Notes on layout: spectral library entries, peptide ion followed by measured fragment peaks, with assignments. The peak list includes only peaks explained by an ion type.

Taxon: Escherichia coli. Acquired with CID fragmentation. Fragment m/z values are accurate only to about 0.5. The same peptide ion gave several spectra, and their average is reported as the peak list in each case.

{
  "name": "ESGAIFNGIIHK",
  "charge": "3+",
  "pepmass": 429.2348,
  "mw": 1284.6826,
  "mz": [217.20,327.20,341.10,357.30,397.20,440.20,441.20,471.40,506.90,535.40,567.40,568.40,681.60],
  "intensity": [2,32,20,10,9,20,4,100,6,31,13,2,4],
  "assignment": ["b2","b4-H2O","y6²⁺","y10³⁺","y3","b5-H2O","b5-H2O+i","y8²⁺","y9²⁺","y10²⁺","y5","y5+i","y6"]
}
Posterior probability: 99%

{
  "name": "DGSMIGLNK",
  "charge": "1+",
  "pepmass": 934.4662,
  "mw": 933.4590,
  "mz": [431.30,486.20,543.30,544.30,656.30,657.20,674.30,762.40,770.50,819.40,916.40],
  "intensity": [31,8,17,19,22,4,8,8,9,100,51],
  "assignment": ["y4","b5-H2O","b6-H2O","y5","b7-H2O","b7-H2O+i","b7","y7","b8-H2O","y8","precursor-H2O"]
}
Posterior probability: 99%

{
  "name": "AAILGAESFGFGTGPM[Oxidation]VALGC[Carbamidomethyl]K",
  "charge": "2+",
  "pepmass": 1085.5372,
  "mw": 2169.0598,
  "mz": [364.10,477.30,548.30,626.40,647.40,713.40,842.50,860.50,891.40,917.40,948.40,949.60,957.80,1036.50,1049.50,1050.40,1088.40,1106.40,1107.40,1121.50,1204.50,1222.40,1223.40,1235.50,1253.40,1254.50,1261.60,1292.60,1293.50,1310.40,1311.40,1457.60,1458.60,1526.60,1544.70,1545.60,1622.60,1623.70,1673.60,1693.70,1694.70,1801.80,1806.80,1807.80],
  "intensity": [14,15,24,10,16,16,12,18,43,19,89,37,19,11,39,29,10,86,57,14,17,37,13,10,49,31,12,19,11,100,59,34,16,13,25,20,28,17,12,12,14,16,22,24],
  "assignment": ["y3","y4","y5","b7","y6","b8","b9-H2O","b9","y8","b10","y9","y9+i","y19²⁺","a11","y10","y10+i","y11-H2O","y11","y11+i","b12","b13-H2O","b13","b13+i","y12-H2O","y12","y12+i","b14-H2O","y13-H2O","y13-H2O+i","y13","y13+i","y14","y14+i","y15-H2O","y15","y15+i","b17","b17+i","y16","b18","b18+i","y18","b19","b19+i"]
}
Posterior probability: 99%

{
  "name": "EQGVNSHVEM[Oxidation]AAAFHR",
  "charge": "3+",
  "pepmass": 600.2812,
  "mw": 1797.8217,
  "mz": [240.10,297.00,312.30,396.20,459.30,460.30,514.80,524.10,530.20,555.30,626.40,636.30,661.80,672.30,693.50,744.40,771.60,813.00,948.40],
  "intensity": [4,12,4,13,29,6,22,9,57,53,14,29,11,16,100,4,69,3,4],
  "assignment": ["b2-H2O","b3-H2O","y2","b4-H2O","y3","y3+i","y14³⁺","y9²⁺","y4","b10-H2O²⁺","b12-H2O²⁺","y11²⁺","b13-H2O²⁺","y6","y12²⁺","b14²⁺","y14²⁺","b15²⁺","y8"]
}
Posterior probability: 99%